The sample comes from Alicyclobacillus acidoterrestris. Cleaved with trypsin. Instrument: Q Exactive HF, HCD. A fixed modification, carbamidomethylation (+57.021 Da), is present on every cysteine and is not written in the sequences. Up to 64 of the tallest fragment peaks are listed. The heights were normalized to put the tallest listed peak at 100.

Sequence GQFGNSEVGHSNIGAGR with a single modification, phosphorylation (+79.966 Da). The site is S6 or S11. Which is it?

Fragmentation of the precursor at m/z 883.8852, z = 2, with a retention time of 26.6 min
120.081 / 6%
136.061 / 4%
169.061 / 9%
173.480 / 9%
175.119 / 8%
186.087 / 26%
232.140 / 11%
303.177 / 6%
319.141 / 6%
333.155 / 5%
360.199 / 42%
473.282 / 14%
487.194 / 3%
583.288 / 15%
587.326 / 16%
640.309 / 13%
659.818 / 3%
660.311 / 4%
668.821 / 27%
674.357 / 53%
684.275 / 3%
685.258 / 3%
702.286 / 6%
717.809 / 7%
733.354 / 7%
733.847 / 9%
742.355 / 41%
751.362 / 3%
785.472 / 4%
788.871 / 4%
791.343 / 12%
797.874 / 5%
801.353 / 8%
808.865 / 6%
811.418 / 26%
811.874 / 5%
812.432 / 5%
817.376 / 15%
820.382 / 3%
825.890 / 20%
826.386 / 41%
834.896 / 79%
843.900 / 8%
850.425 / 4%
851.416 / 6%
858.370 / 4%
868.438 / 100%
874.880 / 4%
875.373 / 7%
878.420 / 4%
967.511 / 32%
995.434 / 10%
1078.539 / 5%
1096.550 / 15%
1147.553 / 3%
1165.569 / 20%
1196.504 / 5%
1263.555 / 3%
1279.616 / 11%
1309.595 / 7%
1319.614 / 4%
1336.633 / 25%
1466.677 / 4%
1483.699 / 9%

Judged by y7 at 674.357, y9 at 868.438 and y10 at 967.511, the fit is to S6 and not to S11. Site = S6; peptide = GQFGNS[Phospho]EVGHSNIGAGR.

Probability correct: 0.99
Peak assignments:
120.081 imm(F)
169.061 b2-17
175.119 y1
186.087 b2
232.140 y2
303.177 y3
319.141 internal FGN
333.155 b3
360.199 y4
473.282 y5
487.194 b5-17
583.288 y12-98(2+)
587.326 y6
640.309 y13-98(2+)
668.821 y14-98(2+)
674.357 y7
702.286 b7-98
717.809 y14(2+)
742.355 y15-98(2+)
791.343 y15(2+)
801.353 b8-98
811.418 y8
834.896 precursor-98(2+)
850.425 y9-18
851.416 y9-17
858.370 b9-98
868.438 y9
874.880 precursor-18(2+)
875.373 precursor-17(2+)
967.511 y10
995.434 b10-98
1078.539 y11-18
1096.550 y11
1165.569 y12-98
1196.504 b12-98
1263.555 y12
1279.616 y13-98
1309.595 b13-98
1336.633 y14-98
1483.699 y15-98